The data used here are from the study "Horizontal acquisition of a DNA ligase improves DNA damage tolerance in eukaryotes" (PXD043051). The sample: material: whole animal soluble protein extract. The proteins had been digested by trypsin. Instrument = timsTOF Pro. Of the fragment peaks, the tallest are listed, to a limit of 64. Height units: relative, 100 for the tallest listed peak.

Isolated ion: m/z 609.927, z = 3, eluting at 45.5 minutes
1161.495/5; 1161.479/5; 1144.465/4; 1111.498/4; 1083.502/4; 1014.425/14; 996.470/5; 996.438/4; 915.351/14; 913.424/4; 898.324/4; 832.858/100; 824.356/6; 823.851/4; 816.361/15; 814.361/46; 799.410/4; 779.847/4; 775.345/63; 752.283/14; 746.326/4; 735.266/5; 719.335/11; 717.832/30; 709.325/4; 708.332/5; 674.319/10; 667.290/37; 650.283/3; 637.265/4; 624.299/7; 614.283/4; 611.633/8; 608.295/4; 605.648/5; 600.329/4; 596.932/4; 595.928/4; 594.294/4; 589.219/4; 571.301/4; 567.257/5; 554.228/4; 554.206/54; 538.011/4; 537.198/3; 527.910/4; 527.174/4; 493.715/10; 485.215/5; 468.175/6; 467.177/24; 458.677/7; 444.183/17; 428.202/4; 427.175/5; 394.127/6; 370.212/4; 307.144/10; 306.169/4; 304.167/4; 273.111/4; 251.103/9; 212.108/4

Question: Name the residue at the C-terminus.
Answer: Lysine [K].

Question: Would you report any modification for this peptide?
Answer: Yes, the peptide bears carbamidomethylation on C12 and carbamidomethylation on C13.

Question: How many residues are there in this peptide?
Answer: 14 amino acid residues.

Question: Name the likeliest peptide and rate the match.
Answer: YDDSDRYVFLSC[Carbamidomethyl]C[Carbamidomethyl]K (firm, 99%)

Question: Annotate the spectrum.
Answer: 832.858 y13++; 775.345 y12++; 554.206 y4+; 814.361 y6+; 667.290 y5+; 717.832 y11++; 467.177 y3+; 1014.425 b8+; 915.351 b7+; 752.283 b6+; 674.319 y10++; 307.144 y2+; 251.103 a2+; 394.127 b3+; 824.356 y13-NH3++; 735.266 b6-NH3+; 1161.479 b9+; 709.325 y11-NH3++; 823.851 y13-H2O++; 913.424 y7+; 1144.465 b9-NH3+; 608.295 y9-NH3++; 898.324 b7-NH3+

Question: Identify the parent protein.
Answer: Glycogen debranching enzyme (EDS130_LOCUS20748, A0A814Q5S2, Adineta ricciae), residues 74 to 87 (not unique: other genes encoding it, 2).